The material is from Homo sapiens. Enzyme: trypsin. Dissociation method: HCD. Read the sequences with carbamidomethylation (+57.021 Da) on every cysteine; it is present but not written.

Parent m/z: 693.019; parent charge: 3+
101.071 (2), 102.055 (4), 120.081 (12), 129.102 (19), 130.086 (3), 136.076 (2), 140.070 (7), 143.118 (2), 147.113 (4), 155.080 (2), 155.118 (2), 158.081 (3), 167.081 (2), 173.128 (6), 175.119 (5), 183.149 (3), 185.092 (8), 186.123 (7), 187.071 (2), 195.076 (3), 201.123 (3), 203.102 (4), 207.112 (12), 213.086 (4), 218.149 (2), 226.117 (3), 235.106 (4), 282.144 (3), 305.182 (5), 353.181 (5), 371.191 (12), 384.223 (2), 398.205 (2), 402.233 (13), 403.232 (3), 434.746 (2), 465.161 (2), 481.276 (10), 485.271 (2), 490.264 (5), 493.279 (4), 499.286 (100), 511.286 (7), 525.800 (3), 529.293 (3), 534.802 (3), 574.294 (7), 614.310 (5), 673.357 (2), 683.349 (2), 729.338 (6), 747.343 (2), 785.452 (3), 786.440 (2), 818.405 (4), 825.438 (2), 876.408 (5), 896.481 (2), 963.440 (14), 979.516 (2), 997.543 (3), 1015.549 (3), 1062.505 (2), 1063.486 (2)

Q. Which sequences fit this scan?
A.
1. ETGKLKGEATVSFDDPPSAK, confident, 99%

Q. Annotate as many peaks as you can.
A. 102.055 = a1; 120.081 = imm F; 129.102 = y1-H2O; 130.086 = y1-NH3; 147.113 = y1; 167.081 = internal PS-H2O; 185.092 = internal PS; 186.123 = internal GK; 187.071 = internal GE; 201.123 = y2-NH3; 203.102 = a2; 207.112 = internal SF-CO; 213.086 = b2-H2O; 218.149 = y2; 235.106 = internal SF; 282.144 = internal PPS; 305.182 = y3; 353.181 = internal PPSA; 384.223 = y4-H2O; 398.205 = b4-H2O; 402.233 = y4; 465.161 = internal SFDD; 481.276 = y5-H2O; 499.286 = y5; 511.286 = b5-H2O; 529.293 = b5; 614.310 = y6; 729.338 = y7; 825.438 = b8-H2O; 876.408 = y8; 896.481 = b9-H2O; 963.440 = y9; 1015.549 = b10; 1062.505 = y10

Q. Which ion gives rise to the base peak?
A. m/z 499.286 is y5: the last 5 residues (PPSAK), charge 1+.

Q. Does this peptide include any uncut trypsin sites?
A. After K4 and K6; 2 in total.

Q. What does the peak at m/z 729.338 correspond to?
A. Identity of m/z 729.338: y7 - the last 7 residues (DDPPSAK), charge 1+.